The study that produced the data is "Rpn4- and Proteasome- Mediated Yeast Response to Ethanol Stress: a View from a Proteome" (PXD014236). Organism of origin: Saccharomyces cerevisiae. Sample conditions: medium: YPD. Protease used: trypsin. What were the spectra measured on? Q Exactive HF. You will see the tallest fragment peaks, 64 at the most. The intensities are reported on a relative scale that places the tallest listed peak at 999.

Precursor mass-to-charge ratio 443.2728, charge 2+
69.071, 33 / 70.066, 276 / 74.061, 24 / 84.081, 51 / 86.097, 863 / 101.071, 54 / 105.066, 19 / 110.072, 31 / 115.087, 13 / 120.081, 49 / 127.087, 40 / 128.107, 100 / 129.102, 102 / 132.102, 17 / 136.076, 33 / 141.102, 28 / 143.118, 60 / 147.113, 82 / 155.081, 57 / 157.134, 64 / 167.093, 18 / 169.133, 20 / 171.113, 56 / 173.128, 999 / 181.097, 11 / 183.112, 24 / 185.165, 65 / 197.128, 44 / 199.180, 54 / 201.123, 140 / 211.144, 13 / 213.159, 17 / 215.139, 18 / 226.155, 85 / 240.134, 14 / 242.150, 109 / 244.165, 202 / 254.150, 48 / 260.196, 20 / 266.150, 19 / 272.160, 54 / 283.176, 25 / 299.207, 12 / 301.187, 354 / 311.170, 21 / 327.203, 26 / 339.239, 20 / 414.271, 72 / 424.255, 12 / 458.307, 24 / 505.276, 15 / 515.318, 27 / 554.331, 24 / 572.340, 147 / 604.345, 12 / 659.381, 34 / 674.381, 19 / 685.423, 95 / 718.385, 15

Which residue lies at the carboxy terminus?
It is lysine (K).

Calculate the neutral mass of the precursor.
That works out to 884.531 Da: (m/z − 1.00728) × 2.

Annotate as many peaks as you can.
m/z 70.066: imm P
m/z 74.061: imm T
m/z 84.081: imm K-NH3
m/z 86.097: imm L/I
m/z 127.087: internal GP-CO
m/z 129.102: y_1-H2O
m/z 143.118: internal IG-CO
m/z 147.113: y_1
m/z 155.081: internal GP
m/z 171.113: internal IG
m/z 173.128: a_2
m/z 183.112: b_2-H2O
m/z 197.128: internal TI-H2O
m/z 201.123: b_2
m/z 215.139: internal TI
m/z 226.155: y_2-H2O
m/z 244.165: y_2
m/z 254.150: internal IGT-H2O
m/z 272.160: internal IGT
m/z 283.176: y_3-H2O
m/z 301.187: y_3
m/z 414.271: y_4
m/z 515.318: y_5
m/z 554.331: y_6-H2O
m/z 572.340: y_6
m/z 685.423: y_7

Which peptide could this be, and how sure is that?
SIIGTIGPK 99%

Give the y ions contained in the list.
y1, y2, y3, y4, y5, y6 and y7.

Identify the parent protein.
Pyruvate kinase 1 (CDC19, P00549), residues 22 to 30; it is shared, with other genes numbering 1.